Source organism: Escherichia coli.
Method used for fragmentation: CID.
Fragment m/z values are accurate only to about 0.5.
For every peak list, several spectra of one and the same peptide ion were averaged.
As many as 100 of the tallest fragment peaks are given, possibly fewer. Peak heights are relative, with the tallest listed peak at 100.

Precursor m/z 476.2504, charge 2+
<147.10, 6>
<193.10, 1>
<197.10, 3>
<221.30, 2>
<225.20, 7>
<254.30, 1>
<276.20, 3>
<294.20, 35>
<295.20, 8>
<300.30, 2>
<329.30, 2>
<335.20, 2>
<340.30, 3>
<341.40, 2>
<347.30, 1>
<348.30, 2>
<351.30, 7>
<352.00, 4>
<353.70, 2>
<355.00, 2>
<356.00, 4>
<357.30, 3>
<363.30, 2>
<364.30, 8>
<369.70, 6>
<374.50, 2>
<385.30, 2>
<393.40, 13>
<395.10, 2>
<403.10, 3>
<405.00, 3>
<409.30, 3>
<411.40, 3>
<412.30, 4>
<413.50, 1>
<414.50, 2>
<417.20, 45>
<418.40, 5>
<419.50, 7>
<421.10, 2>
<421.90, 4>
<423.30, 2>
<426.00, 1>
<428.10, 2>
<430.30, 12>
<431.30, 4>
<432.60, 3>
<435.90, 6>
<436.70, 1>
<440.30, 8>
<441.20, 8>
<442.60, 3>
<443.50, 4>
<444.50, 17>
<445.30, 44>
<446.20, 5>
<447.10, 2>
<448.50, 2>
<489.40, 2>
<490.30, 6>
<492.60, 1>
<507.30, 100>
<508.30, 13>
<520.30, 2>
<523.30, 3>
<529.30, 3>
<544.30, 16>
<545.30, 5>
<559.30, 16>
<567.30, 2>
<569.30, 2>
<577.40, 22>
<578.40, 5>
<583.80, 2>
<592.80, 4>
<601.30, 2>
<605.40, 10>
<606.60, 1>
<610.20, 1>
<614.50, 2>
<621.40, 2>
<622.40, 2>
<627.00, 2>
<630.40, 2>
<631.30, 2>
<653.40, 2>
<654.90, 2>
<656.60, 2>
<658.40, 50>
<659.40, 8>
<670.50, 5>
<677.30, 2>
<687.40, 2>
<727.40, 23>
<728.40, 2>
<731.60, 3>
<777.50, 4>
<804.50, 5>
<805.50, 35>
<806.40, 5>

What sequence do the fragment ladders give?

The precursor at m/z 476.2504, charge 2+, has a neutral mass of 950.486 Da.

With water plus a proton (19.018) as the starting point, the y ladder from the C-terminus reads:
y1 147.10: +128.08 = K/Q
y2 294.20: +147.10 = F
y3 393.40: +99.20 = V
y4 507.30: +113.90 = N
y5 670.50: +163.20 = Y
y6 727.40: +56.90 = G
Final y -> MH+: 224.09 = a gap that may be H + S (this step gives no order)

Stepping through the b ions from the N-terminus, beginning from a proton (1.007):
b2 225.20: +224.19 = a gap that may be H + S (this step gives no order)
b4 445.30: +220.10 = a gap that may be G + Y (this step gives no order)
b5 559.30: +114.00 = N
b6 658.40: +99.10 = V
b7 805.50: +147.10 = F
Last b ion to whole peptide (MH+, less water): 127.98 = K/Q

Result: {224.19}GYNVF(K/Q), incomplete where a mass is shown.

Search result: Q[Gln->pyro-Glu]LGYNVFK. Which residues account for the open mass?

224.19 Da is Q[Gln->pyro-Glu]L, whose residues add up to 224.116.
Total: 950.486 Da calculated, 950.486 Da from the precursor.

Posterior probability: 0.99
Assigned peaks: 147.10 = y1; 294.20 = y2; 393.40 = y3; 507.30 = y4; 670.50 = y5; 727.40 = y6; 225.20 = b2; 445.30 = b4; 559.30 = b5; 658.40 = b6; 805.50 = b7; 276.20 = y2-H2O; 490.30 = y4-NH3; 653.40 = y5-NH3; 197.10 = a2; 446.20 = b4 13C; 508.30 = y4 13C; 659.40 = b6 13C; 728.40 = y6 13C; 806.40 = b7 13C